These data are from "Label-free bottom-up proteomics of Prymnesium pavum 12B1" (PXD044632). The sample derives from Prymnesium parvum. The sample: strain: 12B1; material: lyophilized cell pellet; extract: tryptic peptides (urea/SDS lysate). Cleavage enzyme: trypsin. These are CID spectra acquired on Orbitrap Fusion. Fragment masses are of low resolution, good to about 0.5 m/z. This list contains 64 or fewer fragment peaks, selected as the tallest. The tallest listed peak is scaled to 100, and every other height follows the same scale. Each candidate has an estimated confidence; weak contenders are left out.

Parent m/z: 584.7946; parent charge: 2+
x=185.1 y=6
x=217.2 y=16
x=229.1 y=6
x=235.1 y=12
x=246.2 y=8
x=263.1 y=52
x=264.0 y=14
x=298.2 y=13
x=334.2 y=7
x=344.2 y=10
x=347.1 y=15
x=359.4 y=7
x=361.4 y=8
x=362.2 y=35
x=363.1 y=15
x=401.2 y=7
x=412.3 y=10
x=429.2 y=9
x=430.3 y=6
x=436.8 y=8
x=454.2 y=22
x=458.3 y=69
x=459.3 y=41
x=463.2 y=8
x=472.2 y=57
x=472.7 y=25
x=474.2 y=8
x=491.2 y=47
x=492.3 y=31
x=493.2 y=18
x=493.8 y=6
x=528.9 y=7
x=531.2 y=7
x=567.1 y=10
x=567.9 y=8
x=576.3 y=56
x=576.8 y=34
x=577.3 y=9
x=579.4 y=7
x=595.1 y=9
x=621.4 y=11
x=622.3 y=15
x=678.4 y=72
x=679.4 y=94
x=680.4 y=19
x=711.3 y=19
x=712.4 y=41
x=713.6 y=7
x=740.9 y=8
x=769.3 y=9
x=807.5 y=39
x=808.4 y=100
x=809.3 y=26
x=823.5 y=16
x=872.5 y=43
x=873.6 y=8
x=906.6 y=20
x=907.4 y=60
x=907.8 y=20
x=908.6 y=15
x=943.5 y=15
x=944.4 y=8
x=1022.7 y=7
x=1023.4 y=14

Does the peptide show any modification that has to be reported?
None.

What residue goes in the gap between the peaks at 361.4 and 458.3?
The gap equals 96.9 and corresponds to proline (P), which has a residue mass of 97.1.

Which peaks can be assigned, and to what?
y3 +TLK 361.4
y4 +P 458.3
y5 +Y 621.4
y6 +G 678.4
y7 +E 807.5
y8 +V 906.6
b2 +FD 263.1
b3 +V 362.2
b4 +E 491.2
b6 +GY 711.3
b7 +P 808.4
b9 +TL 1022.7
b5-NH3 531.2
a2 235.1
a3 334.2
a4 463.2
b3-H2O or y3-NH3 344.2
p-H2O(2+) 576.3
p-NH3(2+) 576.8
b7 M+1 809.3

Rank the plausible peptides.
FDVEGYPTLK
Posterior probability: 99%

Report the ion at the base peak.
mz=808.4; ion=b7; description=the first 7 residues (FDVEGYP), charge 1+

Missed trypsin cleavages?
Missed sites: 0.

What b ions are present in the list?
b2, b3, b4, b6, b7 and b9.